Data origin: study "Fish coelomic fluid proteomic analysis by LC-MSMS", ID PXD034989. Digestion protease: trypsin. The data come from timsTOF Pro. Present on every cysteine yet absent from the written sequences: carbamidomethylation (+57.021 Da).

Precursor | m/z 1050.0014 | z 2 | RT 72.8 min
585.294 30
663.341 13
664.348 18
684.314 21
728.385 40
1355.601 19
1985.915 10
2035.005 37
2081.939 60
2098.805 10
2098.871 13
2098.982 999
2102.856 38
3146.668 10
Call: LPSEQEYTVM(ox)ELPYLDR (0.60)
Measured neutral mass: 2097.988 Da
Peak assignments: 663.34 is y5, 684.31 is b6, 1985.92 is y16